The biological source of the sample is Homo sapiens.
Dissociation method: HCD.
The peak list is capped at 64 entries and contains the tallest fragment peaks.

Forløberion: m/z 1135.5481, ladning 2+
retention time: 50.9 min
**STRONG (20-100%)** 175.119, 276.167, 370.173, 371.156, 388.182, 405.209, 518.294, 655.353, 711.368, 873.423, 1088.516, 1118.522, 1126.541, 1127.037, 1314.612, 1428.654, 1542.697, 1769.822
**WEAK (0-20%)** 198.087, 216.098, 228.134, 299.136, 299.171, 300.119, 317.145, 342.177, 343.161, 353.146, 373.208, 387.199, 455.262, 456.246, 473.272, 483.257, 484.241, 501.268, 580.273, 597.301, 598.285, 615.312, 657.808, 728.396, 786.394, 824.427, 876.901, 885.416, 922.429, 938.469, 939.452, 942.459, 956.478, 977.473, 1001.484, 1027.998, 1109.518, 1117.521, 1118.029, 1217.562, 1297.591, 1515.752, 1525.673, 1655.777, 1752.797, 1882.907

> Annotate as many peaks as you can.
1314.612 y11 | 1127.037 prec-NH3²⁺ | 1542.697 y13 | 1126.541 prec-H2O²⁺ | 276.167 y2 | 1428.654 y12 | 371.156 b4-NH3 | 655.353 y5 | 405.209 y3 | 518.294 y4 | 1088.516 y9 | 1769.822 y15 | 388.182 b4 | 873.423 y7 | 711.368 b7-NH3 | 175.119 y1 | 370.173 b4-H2O | 1655.777 y14 | 484.241 b5-NH3 | 598.285 b6-NH3 | 216.098 b2 | 1001.484 y8 | 885.416 y15²⁺ | 939.452 b9-NH3 | 786.394 y6 | 483.257 b5-H2O | 501.268 b5 | 228.134 int. IN | 597.301 b6-H2O | 615.312 b6 | 1525.673 y13-NH3 | 473.272 a5 | 299.136 b3-H2O | 317.145 b3 | 387.199 y3-H2O | 876.901 b16²⁺ | 824.427 b8-H2O | 1752.797 b16 | 1882.907 y16 | 657.808 y11²⁺ | 956.478 b9 | 1297.591 y11-NH3 | 1027.998 y18²⁺ | 455.262 int. INLN | 1217.562 y10 | 299.171 int. AIN | 300.119 b3-NH3 | 938.469 b9-H2O | 728.396 b7 | 342.177 int. NLN | 198.087 b2-H2O | 373.208 int. STAI | 977.473 y17²⁺

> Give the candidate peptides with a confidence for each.
QSTAINLNNPESQSMHLETR
Posterior probability: 0.99

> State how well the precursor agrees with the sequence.
From the calculated m/z, 1135.5451, an error of +2.6 ppm follows.

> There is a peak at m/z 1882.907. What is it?
The ion y16 gives the peak at m/z 1882.907; it corresponds to the last 16 residues (INLNNPESQSMHLETR), charge 1+.